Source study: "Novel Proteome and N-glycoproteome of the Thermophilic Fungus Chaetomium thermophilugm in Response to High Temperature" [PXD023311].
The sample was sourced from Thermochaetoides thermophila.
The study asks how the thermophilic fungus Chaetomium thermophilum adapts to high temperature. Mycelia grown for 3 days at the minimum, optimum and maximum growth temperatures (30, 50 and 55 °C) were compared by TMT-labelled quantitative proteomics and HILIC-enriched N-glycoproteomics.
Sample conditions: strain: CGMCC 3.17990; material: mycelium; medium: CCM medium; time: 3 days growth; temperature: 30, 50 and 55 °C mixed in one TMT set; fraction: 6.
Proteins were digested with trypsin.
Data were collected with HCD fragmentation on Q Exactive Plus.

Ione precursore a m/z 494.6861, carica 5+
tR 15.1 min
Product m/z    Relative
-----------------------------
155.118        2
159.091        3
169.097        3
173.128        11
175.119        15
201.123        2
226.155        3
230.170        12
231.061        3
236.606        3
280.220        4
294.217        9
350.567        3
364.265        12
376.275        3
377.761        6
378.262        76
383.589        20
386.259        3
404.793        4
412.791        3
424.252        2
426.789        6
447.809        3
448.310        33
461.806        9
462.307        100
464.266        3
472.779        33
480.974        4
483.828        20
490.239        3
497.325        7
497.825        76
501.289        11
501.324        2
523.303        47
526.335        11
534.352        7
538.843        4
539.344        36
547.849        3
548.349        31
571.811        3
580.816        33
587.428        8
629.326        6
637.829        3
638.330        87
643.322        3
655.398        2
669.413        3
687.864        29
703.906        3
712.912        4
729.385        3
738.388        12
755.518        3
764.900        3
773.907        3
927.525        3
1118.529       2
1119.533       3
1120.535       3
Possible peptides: {"[TMT6plex]-K[TMT6plex]PAPAATVDDTPK[TMT6plex]WER": "firm, 99%"}
Modified residues: a TMT 6/10/11-plex tag on the N-terminus, a TMT 6/10/11-plex tag on K1 and a TMT 6/10/11-plex tag on K13
Formula: C103[13C]12H184N25[15N]3O31
Precursor mass error: -2.2 ppm
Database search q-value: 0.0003
Source protein: Major facilitator superfamily (MFS) profile domain-containing protein (CTHT_0057310, G0SCI1)
Residues: 7-22
Taxon: Chaetomium thermophilum
Order not fixed by the main ion series: P2-A3, W14-E15
What each peak is:
| m/z | ion |
|---|---|
| 462.307 | b5^2 |
| 638.330 | y8^2 |
| 497.825 | b6^2 |
| 378.262 | b3^2 |
| 523.303 | y6^2 |
| 539.344 | b7-H2O^2 |
| 472.779 | y5^2 |
| 580.816 | y7^2 |
| 548.349 | b7^2 |
| 687.864 | y9^2 |
| 175.119 | y1 |
| 738.388 | y10^2 |
| 230.170 | tag ion |
| 173.128 | internal TV-CO |
| 294.217 | b1^2 |
| 587.428 | b1 |
| 629.326 | y8-H2O^2 |
| 426.789 | b4^2 |
| 712.912 | b10^2 |
| 755.518 | b3 |
| 490.239 | y3 |
| 773.907 | y11^2 |
| 169.097 | internal PA |
| 571.811 | y7-H2O^2 |
| 464.266 | y5-NH3^2 |
| 231.061 | internal DD |
| 764.900 | y11-H2O^2 |
| 703.906 | b10-H2O^2 |
| 927.525 | y5-NH3 |
| 159.091 | imm W |
| 729.385 | y10-H2O^2 |
| 655.398 | b9^2 |
| 424.252 | y4^2 |
| 201.123 | internal TV |